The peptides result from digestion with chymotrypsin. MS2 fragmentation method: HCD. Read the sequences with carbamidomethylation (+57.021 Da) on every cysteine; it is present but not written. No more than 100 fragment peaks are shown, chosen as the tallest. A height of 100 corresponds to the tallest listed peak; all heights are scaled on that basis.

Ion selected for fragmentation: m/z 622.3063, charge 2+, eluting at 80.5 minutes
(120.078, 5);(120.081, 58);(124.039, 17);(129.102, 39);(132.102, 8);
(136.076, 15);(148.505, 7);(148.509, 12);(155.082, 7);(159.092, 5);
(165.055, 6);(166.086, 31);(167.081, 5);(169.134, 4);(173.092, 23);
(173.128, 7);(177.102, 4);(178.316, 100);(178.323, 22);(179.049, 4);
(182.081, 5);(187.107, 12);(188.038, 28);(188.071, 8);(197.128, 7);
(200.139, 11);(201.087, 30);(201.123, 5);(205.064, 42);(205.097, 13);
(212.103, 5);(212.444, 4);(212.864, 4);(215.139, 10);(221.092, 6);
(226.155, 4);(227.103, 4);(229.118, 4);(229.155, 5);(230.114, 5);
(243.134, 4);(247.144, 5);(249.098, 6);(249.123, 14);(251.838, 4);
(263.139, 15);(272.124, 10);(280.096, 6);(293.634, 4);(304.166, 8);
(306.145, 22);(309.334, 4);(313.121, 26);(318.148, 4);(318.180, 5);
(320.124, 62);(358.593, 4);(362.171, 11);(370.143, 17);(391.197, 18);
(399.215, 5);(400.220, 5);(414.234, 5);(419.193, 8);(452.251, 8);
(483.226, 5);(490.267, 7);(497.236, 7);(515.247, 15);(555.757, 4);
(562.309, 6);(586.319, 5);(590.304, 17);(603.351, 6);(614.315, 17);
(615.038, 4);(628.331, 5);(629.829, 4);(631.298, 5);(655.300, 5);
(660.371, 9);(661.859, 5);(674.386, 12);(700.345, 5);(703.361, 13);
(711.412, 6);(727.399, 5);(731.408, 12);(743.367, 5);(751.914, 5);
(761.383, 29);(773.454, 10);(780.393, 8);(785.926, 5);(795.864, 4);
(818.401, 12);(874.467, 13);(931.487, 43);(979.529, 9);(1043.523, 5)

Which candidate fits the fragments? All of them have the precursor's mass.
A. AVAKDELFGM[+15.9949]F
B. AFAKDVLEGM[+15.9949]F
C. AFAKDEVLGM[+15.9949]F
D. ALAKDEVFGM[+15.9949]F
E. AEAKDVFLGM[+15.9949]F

E. The matched b and y ions number 7 for A, 5 for B, 7 for C, 7 for D and 13 for E.

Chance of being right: 0.99
Matched peaks: 120.081 (immonium F) | 166.086 (y1) | 173.092 (a2) | 201.087 (b2) | 249.123 (b5-H2O^2+) | 272.124 (b3) | 306.145 (y3-CH4SO) | 313.121 (y2) | 318.148 (int(LGM[+15.9949])) | 318.180 (int(FLG)) | 362.171 (int(DVF)) | 370.143 (y3) | 400.220 (b4) | 414.234 (int(AKDV)) | 483.226 (y4) | 490.267 (int(KDVF)) | 497.236 (b5-H2O) | 515.247 (b5) | 586.319 (a6) | 590.304 (precursor-CH4SO^2+) | 614.315 (b6) | 743.367 (b7-H2O) | 761.383 (b7) | 780.393 (y7-CH4SO) | 874.467 (b8) | 931.487 (b9) | 979.529 (y9-CH4SO) | 1043.523 (y9)